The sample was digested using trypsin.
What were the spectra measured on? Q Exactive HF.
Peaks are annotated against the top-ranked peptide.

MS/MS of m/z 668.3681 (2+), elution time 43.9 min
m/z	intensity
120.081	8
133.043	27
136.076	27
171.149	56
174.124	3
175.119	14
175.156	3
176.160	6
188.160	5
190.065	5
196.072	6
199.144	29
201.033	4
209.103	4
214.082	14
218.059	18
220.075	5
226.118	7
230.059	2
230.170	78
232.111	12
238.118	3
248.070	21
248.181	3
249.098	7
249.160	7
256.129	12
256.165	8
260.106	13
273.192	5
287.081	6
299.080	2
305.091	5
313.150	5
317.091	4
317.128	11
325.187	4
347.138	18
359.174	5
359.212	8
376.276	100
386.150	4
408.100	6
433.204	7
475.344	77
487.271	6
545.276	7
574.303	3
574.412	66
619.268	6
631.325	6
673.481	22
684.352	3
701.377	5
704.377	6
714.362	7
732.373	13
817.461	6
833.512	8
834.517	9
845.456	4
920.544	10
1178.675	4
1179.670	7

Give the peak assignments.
{"376.28": "y1 +K[+229.1629]", "475.34": "y2 +V", "574.41": "y3 +V", "673.48": "y4 +V", "833.51": "y5 +C[+57.0215]", "920.54": "y6 +S", "199.14": "b2 +VV", "256.17": "b3 +G", "171.15": "a2", "190.07": "int GC[+57.0215]-CO", "218.06": "int GC[+57.0215]", "220.08": "int C[+57.0215]S-CO", "230.06": "int C[+57.0215]S-H2O", "232.11": "int C[+57.0215]V-CO", "248.07": "int C[+57.0215]S", "260.11": "int C[+57.0215]V", "287.08": "int GC[+57.0215]S-H2O", "305.09": "int GC[+57.0215]S", "317.13": "int VGC[+57.0215]", "347.14": "int SC[+57.0215]V", "359.17": "int C[+57.0215]VV", "408.10": "int C[+57.0215]SC[+57.0215]", "133.04": "immonium C(cam)", "230.17": "tag ion", "834.52": "y5 isotope"}

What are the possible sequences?
1. VVGC[+57.0215]SC[+57.0215]VVVK[+229.1629] | 99%